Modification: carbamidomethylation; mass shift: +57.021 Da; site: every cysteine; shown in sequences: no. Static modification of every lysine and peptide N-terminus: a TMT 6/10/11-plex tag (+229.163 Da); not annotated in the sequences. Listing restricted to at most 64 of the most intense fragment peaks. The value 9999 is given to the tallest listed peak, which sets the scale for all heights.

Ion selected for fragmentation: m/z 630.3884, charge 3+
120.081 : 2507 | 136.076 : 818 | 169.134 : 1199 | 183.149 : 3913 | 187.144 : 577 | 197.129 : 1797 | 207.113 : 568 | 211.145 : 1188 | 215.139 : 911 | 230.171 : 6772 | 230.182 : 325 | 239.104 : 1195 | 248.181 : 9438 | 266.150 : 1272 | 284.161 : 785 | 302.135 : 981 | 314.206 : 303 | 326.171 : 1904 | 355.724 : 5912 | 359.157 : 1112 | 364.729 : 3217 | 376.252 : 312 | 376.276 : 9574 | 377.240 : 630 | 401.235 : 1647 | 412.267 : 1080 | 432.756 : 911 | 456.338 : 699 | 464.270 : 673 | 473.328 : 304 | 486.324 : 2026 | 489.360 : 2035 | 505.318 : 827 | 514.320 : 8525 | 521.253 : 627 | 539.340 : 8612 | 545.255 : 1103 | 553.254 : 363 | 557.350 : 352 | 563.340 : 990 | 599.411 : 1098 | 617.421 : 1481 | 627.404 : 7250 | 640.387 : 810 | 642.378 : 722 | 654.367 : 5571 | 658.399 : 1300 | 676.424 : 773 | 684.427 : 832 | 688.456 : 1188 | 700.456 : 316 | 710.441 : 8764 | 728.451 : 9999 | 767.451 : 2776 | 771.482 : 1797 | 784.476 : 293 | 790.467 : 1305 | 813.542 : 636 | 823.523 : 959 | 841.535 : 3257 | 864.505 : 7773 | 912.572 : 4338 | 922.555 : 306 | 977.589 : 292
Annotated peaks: 136.076 -> immonium Y, 183.149 -> int(LP-CO), 187.144 -> int(IT-CO), 197.129 -> int(IT-H2O), 211.145 -> int(LP), 215.139 -> int(IT), 230.171 -> tag ion, 326.171 -> int(PLD), 376.276 -> y1, 401.235 -> b3, 432.756 -> y5++, 486.324 -> a4, 514.320 -> b4, 539.340 -> y2, 599.411 -> a5, 627.404 -> b5, 654.367 -> y3, 700.456 -> a6, 710.441 -> b6-H2O, 728.451 -> b6, 767.451 -> y4, 813.542 -> a7, 823.523 -> b7-H2O, 841.535 -> b7, 864.505 -> y5, 912.572 -> b8, 977.589 -> y6
Leading candidate: GGGLITLALPLDYK (0.99)
Mods: only the fixed ones
Precursor mass error: -0.3 ppm
Matched intensity: 67%
Cleavages seen: 11 of 13
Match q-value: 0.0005

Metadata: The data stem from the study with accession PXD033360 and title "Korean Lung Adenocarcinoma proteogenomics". This sample is of Homo sapiens origin. Experimental condition: material: lung tissue; clinical group: never-smoker lung adenocarcinoma without EGFR or ALK alteration; extract: tryptic peptides, high-pH reversed-phase fraction, global proteome; fraction: 23. Protease: trypsin. MS/MS on Q Exactive, fragmentation by HCD.